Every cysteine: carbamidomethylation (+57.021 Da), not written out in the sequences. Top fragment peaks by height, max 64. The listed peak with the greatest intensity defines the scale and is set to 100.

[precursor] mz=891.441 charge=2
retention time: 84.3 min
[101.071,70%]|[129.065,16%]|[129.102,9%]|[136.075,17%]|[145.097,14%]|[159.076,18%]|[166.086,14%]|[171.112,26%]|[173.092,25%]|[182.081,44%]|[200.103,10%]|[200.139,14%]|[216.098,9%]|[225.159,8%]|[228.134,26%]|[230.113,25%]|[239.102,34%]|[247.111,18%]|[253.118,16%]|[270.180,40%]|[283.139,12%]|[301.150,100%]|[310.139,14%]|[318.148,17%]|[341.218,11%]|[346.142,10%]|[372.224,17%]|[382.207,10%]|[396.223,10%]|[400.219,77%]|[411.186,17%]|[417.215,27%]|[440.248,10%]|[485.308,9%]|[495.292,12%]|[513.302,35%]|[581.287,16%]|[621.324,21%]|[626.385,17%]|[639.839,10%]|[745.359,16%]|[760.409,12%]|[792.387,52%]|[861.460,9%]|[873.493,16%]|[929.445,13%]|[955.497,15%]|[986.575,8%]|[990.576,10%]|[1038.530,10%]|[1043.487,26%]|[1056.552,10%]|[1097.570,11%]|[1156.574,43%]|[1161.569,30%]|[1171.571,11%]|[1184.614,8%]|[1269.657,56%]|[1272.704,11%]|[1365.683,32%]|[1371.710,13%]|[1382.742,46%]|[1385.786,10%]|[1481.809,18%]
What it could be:
  VAVM(ox)PPHIGDQPLTGAY (probable, 90%)
PTMs: oxidation on M4; Calculated monoisotopic mass: 1780.8818 Da; Matched intensity: 34%; Backbone bonds with an ion: 10 of 16; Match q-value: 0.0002; Species: Homo sapiens; Neutral mass: 1780.867 Da; Order taken from the database: V1-A2, H7-I8, G9-Q11, P12-L13
Assignments: 101.07: Imm-Q; 136.08: Imm-Y; 171.11: b2; 182.08: y1; 230.11: internal TGA; 253.12: y2; 270.18: b3; 310.14: y3; 318.15: internal AVM(ox); 411.19: y4; 417.22: b4; 440.25: internal QPLT; 581.29: b11++; 621.32: y6; 861.46: b8; 1097.57: b11-CH4SO; 1161.57: b11; 1171.57: y11; 1365.68: y13; 1371.71: b13
Likely co-fragmented peptide: TAQVIILNHPGQISAGY, 2+, precursor 891.48. Ions: 173.09: b2; 239.10: y2; 301.15: b3; 400.22: b4; 513.30: b5; 626.39: b6; 792.39: y8; 929.45: y9; 990.58: b9; 1043.49: y10; 1156.57: y11; 1269.66: y12; 1272.70: b12; 1382.74: y13; 1385.79: b13; 1481.81: y14

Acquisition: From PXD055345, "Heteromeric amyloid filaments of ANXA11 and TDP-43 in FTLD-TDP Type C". The biological material was derived from Homo sapiens. Recorded for this sample: material: prefrontal cortex, sarkosyl-insoluble filament extract; clinical group: FTLD-TDP type C; extract: sarkosyl-insoluble, chymotrypsin digest; fraction: 4. The digest was prepared with chymotrypsin. MS/MS on Q Exactive Plus, fragmentation by HCD.